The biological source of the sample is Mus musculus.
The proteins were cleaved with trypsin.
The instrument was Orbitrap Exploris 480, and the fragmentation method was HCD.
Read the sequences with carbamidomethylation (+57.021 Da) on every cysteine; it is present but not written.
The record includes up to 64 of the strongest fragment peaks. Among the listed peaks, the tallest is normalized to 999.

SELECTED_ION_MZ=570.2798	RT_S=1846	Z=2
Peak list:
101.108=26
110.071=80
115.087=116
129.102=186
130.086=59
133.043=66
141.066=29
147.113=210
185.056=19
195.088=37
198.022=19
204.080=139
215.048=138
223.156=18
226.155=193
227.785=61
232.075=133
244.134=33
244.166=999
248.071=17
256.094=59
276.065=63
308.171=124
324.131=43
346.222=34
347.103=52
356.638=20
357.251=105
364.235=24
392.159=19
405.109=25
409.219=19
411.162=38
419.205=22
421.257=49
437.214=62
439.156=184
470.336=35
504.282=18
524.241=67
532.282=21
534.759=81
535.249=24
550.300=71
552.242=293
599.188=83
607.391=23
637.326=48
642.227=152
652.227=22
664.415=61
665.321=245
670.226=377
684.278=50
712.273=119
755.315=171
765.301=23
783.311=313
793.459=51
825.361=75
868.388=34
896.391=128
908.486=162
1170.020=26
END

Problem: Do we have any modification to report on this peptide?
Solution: Modifications to report: none.

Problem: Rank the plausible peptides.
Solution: ACDEGHIIPK
Estimated confidence: 99%

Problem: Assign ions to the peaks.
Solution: 101.108 = imm(K), 110.071 = imm(H), 129.102 = y1-H2O, 130.086 = y1-NH3, 133.043 = imm(C(cam)), 147.113 = y1, 195.088 = int(GH), 204.080 = a2, 226.155 = y2-H2O, 232.075 = b2, 244.166 = y2, 248.071 = int(CD-CO), 276.065 = int(CD), 308.171 = int(GHI), 324.131 = int(EGH), 347.103 = b3, 357.251 = y3, 364.235 = int(HII), 392.159 = b7++, 405.109 = int(CDE), 421.257 = int(GHII), 437.214 = int(EGHI), 439.156 = int(DEGH), 470.336 = y4, 534.759 = y9++, 607.391 = y5, 642.227 = a6, 664.415 = y6, 670.226 = b6, 755.315 = a7, 765.301 = b7-H2O, 783.311 = b7, 793.459 = y7, 896.391 = b8, 908.486 = y8

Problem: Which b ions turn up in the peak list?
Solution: b2, b3, b6, b7 and b8.

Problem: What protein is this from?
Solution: Isovaleryl-CoA dehydrogenase, mitochondrial (Ivd, Q9JHI5), residues 347 to 356.

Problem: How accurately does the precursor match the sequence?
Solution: Against the calculated m/z of 570.2793, the error is +0.8 ppm.